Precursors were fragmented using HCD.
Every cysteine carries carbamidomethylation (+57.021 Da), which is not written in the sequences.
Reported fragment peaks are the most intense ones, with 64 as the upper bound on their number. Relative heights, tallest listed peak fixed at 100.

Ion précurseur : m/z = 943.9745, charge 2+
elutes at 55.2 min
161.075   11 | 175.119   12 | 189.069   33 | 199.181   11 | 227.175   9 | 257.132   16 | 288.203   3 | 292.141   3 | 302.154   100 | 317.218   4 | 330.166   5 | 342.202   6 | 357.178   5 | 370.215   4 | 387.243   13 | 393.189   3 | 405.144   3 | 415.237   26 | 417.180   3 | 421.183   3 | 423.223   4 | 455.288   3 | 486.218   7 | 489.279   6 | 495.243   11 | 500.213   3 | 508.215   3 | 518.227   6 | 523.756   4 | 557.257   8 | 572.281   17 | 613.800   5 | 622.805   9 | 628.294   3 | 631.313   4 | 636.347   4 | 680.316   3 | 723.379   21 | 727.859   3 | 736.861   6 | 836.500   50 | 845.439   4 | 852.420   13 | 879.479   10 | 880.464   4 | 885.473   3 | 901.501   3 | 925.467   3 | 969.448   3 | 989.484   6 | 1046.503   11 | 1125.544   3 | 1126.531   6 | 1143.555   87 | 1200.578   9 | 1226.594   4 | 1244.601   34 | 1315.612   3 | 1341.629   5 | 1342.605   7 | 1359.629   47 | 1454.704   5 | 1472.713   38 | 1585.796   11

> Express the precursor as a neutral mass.
The value is 1885.934 Da, the product of (m/z − 1.00728) and 2.

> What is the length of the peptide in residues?
Residues: 17.

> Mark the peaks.
y1 = 175.119, y2 = 288.203, y4 = 489.279, y5 = 636.347, y6 = 723.379, y7 = 852.420, y8 = 989.484, y8(2+) = 495.243, y9 = 1046.503, y9(2+) = 523.756, y10 = 1143.555, y10(2+) = 572.281, y11 = 1244.601, y11(2+) = 622.805, y12 = 1359.629, y12(2+) = 680.316, y13 = 1472.713, y13(2+) = 736.861, y14 = 1585.796, b2 = 189.069, b3 = 302.154, b4 = 415.237, y10-18 = 1125.544, y10-17 = 1126.531, y11-18 = 1226.594, y11-18(2+) = 613.800, y12-18 = 1341.629, y12-17 = 1342.605, y13-18 = 1454.704, y13-18(2+) = 727.859, b9-18 = 880.464, a2 = 161.075, a4 = 387.243, LI-28 internal = 199.181, LI internal = 227.175, PGH internal = 292.141, IDT internal = 330.166, IID internal = 342.202, TPGH internal = 393.189, PGHE internal = 421.183, LIID internal = 455.288, PGHES internal = 508.215

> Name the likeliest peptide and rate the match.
{"GMLIIDTPGHESFSNLR": "99%"}